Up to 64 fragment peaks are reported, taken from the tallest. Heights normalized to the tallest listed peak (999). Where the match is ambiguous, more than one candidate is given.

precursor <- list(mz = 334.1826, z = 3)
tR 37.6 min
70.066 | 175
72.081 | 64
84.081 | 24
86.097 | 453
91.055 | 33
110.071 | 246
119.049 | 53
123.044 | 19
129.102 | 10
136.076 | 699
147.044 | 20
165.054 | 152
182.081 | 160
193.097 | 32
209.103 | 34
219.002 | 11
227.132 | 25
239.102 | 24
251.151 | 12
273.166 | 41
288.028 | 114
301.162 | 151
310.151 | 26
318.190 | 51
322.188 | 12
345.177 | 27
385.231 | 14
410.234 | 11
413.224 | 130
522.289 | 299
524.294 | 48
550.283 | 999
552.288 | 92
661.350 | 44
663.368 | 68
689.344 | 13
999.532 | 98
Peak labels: 72.081 immonium V | 86.097 immonium L/I | 110.071 immonium H | 136.076 immonium Y | 182.081 y1+ | 209.103 int AH | 239.102 y2+ | 251.151 int HI | 322.188 int AHI | 385.231 a4+ | 410.234 b8++ | 413.224 b4+ | 522.289 a5+ | 550.283 b5+ | 663.368 b6+
Ranking:
* RQGAHIVGY 99%
Modifications: none
Molecular formula: C44H69N15O12
Calculated mass: 999.5250 Da
Error: +1.0 ppm
Bonds covered: 5 of 8
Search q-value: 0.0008
Taxon: Homo sapiens

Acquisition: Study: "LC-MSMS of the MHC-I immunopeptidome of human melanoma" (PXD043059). Sample from Homo sapiens. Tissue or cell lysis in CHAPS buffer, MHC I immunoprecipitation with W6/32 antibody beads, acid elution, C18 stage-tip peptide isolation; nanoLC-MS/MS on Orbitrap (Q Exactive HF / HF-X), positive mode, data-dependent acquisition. Recorded for this sample: extract: MHC class I immunoprecipitated peptides. The peptides under study were measured in the absence of a protease digestion step.